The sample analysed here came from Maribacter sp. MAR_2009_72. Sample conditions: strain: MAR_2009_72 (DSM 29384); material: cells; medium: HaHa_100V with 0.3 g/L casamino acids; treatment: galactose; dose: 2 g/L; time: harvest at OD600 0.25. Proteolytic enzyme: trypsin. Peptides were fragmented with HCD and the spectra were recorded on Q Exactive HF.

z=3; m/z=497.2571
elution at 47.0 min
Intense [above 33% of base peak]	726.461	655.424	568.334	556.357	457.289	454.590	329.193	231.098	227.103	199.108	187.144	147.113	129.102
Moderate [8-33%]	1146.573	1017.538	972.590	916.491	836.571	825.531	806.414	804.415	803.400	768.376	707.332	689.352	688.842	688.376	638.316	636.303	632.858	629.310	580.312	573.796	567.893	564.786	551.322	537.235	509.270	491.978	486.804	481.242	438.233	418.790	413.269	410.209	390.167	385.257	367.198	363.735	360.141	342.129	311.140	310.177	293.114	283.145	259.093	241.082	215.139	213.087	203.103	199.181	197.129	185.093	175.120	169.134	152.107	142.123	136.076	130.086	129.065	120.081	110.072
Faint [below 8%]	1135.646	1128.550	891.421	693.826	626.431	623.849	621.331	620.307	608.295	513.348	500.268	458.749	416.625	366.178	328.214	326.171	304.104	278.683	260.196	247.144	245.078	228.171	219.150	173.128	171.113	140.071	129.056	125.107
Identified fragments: 147.113 y1, 310.177 y2, 367.198 y3, 438.233 y4, 551.322 y5, 688.376 y6, 803.400 y7, 916.491 y8, 458.749 y8 2+, 1017.538 y9, 509.270 y9 2+, 1146.573 y10, 573.796 y10 2+, 638.316 y11 2+, 688.842 y12 2+, 215.139 b2, 129.102 y1-H2O, 130.086 y1-NH3, 500.268 y9-H2O 2+, 564.786 y10-H2O 2+, 629.310 y11-H2O 2+, 197.129 b2-H2O, 326.171 b3-H2O, 187.144 a2, 342.129 TEE-H2O internal, 360.141 TEE internal, 366.178 LDH internal, 110.072 Imm-H, 136.076 Imm-Y
Peptide: LTEETLDHLAGYK
Reliability: 99%
Mods: none
Chemical formula: C66H104N16O23
Theoretical neutral mass: 1488.7460 Da
Cleavages seen: 12 of 12
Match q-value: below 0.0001
Precursor neutral mass: 1488.749 Da
Residues whose order the peaks leave open: none
Further peaks fit a co-eluting peptide: GAPEYFVAVVKPGR, 3+, precursor 497.28. Ions: 129.065 b2, 175.120 y1, 329.193 y3, 457.289 y4, 556.357 y5, 655.424 y6, 726.461 y7, 825.531 y8